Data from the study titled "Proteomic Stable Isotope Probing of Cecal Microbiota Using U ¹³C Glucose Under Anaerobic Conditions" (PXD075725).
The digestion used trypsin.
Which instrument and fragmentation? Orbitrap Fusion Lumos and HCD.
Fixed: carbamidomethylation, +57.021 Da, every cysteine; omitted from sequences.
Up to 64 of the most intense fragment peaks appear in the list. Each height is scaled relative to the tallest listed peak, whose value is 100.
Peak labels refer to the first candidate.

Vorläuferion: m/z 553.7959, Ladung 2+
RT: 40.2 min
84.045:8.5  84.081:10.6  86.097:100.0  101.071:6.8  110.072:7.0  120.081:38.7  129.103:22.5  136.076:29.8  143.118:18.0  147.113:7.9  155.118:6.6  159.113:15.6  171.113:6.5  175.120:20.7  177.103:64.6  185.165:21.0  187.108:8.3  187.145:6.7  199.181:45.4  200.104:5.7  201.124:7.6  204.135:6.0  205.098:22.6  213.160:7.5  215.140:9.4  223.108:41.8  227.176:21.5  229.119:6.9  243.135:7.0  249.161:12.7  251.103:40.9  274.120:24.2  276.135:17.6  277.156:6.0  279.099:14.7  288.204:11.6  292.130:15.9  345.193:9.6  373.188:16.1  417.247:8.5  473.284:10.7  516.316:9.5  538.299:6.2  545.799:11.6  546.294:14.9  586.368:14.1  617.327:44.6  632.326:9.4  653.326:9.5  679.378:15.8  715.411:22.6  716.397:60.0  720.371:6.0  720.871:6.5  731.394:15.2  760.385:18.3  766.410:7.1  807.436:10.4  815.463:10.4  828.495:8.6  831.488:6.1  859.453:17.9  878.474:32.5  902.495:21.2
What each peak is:
* 84.045 = Imm-E-H2O
* 86.097 = Imm-L/I
* 120.081 = Imm-F
* 143.118 = VA-CO internal
* 159.113 = SV-CO internal
* 171.113 = VA internal
* 175.120 = y1
* 177.103 = a2
* 187.108 = SV internal
* 205.098 = b2
* 215.140 = EI-CO internal
* 243.135 = EI internal
* 274.120 = b3-H2O
* 288.204 = y2
* 292.130 = b3
* 373.188 = b4-H2O
* 417.247 = y3
* 546.294 = y4
* 617.327 = y5
* 716.397 = y6
* 815.463 = y7
* 902.495 = y8
First choice: GFSVVAEEIR (99%)
PTMs: none; Calculated mass: 1105.5768 Da; Explained intensity: 48%; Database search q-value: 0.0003; Neutral mass: 1105.577 Da; Order taken from the database: G1-F2